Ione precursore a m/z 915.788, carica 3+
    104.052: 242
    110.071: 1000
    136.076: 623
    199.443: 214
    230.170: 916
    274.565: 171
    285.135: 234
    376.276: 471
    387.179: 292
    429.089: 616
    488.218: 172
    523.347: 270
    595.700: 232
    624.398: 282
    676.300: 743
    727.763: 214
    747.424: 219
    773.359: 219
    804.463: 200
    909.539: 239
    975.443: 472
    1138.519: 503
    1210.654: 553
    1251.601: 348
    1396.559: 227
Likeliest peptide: [TMT6plex]-ESDDPMAYIHFTAEGEVTFK[TMT6plex], probability 90%
Formula: C118[13C]8H187N25[15N]2O39S
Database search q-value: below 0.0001
Source protein: Endoplasmin (Hsp90b1, Q66HD0)
Organism: Rattus norvegicus
Stretches of unproven order: E1-D4, M6-A7, H10-F11, T12-E14, G15-V17
Labelled peaks: imm(M) (104.05), imm(H) (110.07), imm(Y) (136.08), whole tag (230.17), int. HF (285.14), y1 (376.28), y2 (523.35), y3 (624.40), b4 (676.30), b5 (773.36), y6 (909.54), b7 (975.44), b8 (1138.52), y9 (1210.65), b9 (1251.60)

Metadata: Species of origin: Rattus norvegicus. Conditions of this sample: strain: INS-1E; material: cell lysate; medium: Krebs-Ringer bicarbonate HEPES buffer; multiplexed conditions: high glucose 16.7 mM and low glucose 2.5 mM at 5, 30 and 60 min. The protease here was trypsin. Data acquired on LTQ Orbitrap Elite.